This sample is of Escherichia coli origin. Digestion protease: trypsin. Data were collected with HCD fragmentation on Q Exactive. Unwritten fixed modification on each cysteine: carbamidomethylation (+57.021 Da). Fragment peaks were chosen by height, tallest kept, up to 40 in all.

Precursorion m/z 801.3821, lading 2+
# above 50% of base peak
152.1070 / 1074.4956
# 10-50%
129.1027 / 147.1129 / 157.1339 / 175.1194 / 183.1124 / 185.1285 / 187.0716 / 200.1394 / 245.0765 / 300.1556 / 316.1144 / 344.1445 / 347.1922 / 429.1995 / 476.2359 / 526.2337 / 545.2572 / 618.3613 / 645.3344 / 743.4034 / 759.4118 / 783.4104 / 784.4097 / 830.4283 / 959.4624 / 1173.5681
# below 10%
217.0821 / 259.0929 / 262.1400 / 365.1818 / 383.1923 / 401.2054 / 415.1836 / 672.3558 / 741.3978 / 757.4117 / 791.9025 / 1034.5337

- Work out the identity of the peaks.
  147.11 [y1 +K] | 347.19 [y3 +AE] | 476.24 [y4 +E] | 672.36 [y5 +K(+68.03)] | 830.43 [y7 +SA] | 959.46 [y8 +E] | 1074.50 [y9 +D] | 1173.57 [y10 +V] | 185.13 [b2 +LA] | 300.16 [b3 +D] | 429.20 [b4 +E] | 129.10 [y1-H2O] | 157.13 [a2] | 401.21 [a4] | 316.11 [int. ADE] | 344.14 [int. DEV] | 415.18 [int. ADEV]

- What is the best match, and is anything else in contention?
  LADEVDESAK(+68.03)EAEK
Conf.: confident
Alternatives: none

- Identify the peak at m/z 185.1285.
  The peak at m/z 185.1285 comes from b2, that is, the first 2 residues (LA), charge 1+.